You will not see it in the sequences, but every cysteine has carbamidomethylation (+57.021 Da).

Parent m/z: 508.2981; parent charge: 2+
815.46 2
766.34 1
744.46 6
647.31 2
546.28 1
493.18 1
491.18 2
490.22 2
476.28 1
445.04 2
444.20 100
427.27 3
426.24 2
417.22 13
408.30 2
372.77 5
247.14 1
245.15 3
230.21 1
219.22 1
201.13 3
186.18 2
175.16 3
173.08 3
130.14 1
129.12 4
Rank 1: [Acetyl]-SGASVKVAVR (long shot) / EAARLAKEK (long shot)
The fragments do not clearly separate these candidates.
Precursor neutral mass: 1014.582 Da
Explained peaks (top candidate):
815.46 2 n/a
766.34 1 n/a
744.46 6 n/a
647.31 2 n/a
546.28 1 n/a
493.18 1 n/a
491.18 2 n/a
490.22 2 n/a
476.28 1 n/a
445.04 2 n/a
444.20 100 y4 or b5
427.27 3 n/a
426.24 2 n/a
417.22 13 n/a
408.30 2 n/a
372.77 5 n/a
247.14 1 n/a
245.15 3 n/a
230.21 1 n/a
219.22 1 n/a
201.13 3 n/a
186.18 2 n/a
175.16 3 y1
173.08 3 n/a
130.14 1 n/a
129.12 4 n/a

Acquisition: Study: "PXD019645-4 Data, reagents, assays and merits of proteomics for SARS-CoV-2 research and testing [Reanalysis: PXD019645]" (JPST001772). The proteins underwent trypsin digestion. Spectra were acquired on Orbitrap Fusion Lumos. Low-resolution MS/MS; allow 0.5 m/z on fragment masses.